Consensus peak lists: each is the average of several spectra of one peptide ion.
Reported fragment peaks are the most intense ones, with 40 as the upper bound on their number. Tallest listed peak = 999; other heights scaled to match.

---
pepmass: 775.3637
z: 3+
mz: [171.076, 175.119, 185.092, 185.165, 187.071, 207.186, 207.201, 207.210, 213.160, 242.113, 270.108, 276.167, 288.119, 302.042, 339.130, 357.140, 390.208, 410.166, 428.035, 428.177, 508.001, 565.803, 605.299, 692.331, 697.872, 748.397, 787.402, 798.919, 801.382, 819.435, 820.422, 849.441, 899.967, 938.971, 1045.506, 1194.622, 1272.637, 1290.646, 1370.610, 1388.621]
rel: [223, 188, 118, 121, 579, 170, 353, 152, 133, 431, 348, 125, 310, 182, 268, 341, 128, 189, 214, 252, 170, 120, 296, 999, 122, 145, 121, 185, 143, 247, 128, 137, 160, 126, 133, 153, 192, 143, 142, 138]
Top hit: DATS[+79.9663]ATTTTSLGGLFKSSQNTR [uncertain, 60%] / DAT[+79.9663]SATTTTSLGGLFKSSQNTR [outside chance, 30%] / DATSAT[+79.9663]TTTSLGGLFKSSQNTR [outside chance, 5%]
The site of the modification is ambiguous.
Peak annotations (first sequence): 175.12 is y1+, 276.17 is y2+, 390.21 is y3+, 605.30 is y5+, 692.33 is y6+, 820.42 is y7+, 1194.62 is y11+, 697.87 is y13++, 748.40 is y14++, 798.92 is y15++, 849.44 is y16++, 899.97 is y17++, 187.07 is b2+, 288.12 is b3+, 270.11 is b3-H2O+, 357.14 is b4-H3PO4+, 428.18 is b5-H3PO4+

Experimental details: The sample analysed here came from Escherichia coli. Fragmentation type: HCD.